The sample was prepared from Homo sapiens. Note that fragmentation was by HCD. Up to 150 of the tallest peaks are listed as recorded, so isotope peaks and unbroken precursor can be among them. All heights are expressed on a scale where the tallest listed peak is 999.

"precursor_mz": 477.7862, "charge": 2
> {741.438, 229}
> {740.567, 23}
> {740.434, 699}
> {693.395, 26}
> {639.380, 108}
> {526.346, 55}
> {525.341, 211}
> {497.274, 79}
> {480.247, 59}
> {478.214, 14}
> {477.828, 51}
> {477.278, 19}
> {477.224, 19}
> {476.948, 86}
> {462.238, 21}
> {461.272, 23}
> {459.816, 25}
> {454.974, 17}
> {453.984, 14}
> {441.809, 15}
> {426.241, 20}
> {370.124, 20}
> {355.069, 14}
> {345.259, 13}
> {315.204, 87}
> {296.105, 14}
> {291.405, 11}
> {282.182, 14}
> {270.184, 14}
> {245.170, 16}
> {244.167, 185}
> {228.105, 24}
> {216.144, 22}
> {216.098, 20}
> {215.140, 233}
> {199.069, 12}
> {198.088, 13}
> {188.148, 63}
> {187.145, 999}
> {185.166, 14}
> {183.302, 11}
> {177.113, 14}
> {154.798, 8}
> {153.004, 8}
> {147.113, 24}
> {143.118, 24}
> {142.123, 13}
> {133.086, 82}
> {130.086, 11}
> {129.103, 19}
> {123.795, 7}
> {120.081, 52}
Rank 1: TLTNPLAPK
Confidence in the match: 99%
Not ruled out: none in contention
Precursor mass error: +3.4 ppm | Matched intensity: 78% | Precursor neutral mass: 953.558 Da
Fragment annotation: 187.145 = a2 | 740.434 = y7 | 215.140 = b2 | 741.438 = y7 isotope | 525.341 = y5 | 244.167 = y2 | 639.380 = y6 | 315.204 = y3 | 188.148 = a2 isotope | 526.346 = y5 isotope | 693.395 = b7-H2O | 147.113 = y1 | 216.144 = b2 isotope | 216.098 = int. TN | 129.103 = y1-H2O | 245.170 = y2 isotope | 282.182 = int. PLA | 198.088 = int. TN-H2O | 130.086 = y1-NH3